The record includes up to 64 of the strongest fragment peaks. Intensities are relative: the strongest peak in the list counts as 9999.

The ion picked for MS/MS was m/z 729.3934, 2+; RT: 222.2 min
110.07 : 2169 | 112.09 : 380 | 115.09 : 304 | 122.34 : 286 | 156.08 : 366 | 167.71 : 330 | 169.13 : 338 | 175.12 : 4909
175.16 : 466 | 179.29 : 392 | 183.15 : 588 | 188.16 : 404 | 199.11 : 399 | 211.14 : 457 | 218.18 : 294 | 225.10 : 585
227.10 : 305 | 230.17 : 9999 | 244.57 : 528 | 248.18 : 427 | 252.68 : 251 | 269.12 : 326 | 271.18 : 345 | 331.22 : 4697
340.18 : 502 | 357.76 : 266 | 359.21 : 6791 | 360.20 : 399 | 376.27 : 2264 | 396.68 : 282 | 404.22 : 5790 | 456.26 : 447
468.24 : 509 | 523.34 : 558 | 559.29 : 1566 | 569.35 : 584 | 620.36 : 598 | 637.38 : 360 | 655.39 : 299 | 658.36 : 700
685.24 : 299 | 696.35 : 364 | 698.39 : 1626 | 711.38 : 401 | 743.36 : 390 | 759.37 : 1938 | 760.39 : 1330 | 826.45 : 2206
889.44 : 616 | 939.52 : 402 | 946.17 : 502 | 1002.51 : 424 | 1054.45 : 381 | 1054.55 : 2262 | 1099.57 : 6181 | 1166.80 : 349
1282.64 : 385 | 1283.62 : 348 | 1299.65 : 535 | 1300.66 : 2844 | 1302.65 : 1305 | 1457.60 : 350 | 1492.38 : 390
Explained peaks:
intact tag	230.17
b_1	359.21
y_9	1099.57
y_3	404.22
y_1	175.12
a_1	331.22
b_7	1054.55
b_5	826.45
b_4	698.39
y_6	760.39
y_7	889.44
int(PL-CO)	183.15
b_3	569.35
int(PLEQ)	468.24
int(PLE)	340.18
int(PL)	211.14
b_2	456.26
y_8	1002.51
b_6	939.52
y_6-NH3	743.36
Imm-R-NH3	112.09
int(PLEQLD)	696.35
Assignment: [TMT6plex]-EPLEQLDTQR
Estimated confidence: confident, 99%
Theoretical neutral mass: 1456.7725 Da
Bonds covered: 8 of 9
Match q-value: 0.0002
Measured neutral mass: 1456.772 Da

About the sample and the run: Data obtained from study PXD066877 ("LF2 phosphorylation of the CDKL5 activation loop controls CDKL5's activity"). The sample is from Chlamydomonas reinhardtii. The study asks how the kinase CDKL5 (LF5) is activated by LF2 and how its loss changes cilia in Chlamydomonas. Purified flagella from wild type and lf5 mutant cells, along with CDKL5 mutant and rescued strains, were compared by TMT-labelled proteomics and phosphoproteomics. Each run holds a TMT mix of several strains. Experimental condition: method: TMT 6-plex, Q Exactive Plus. The digesting enzyme was trypsin. Dissociation method: HCD.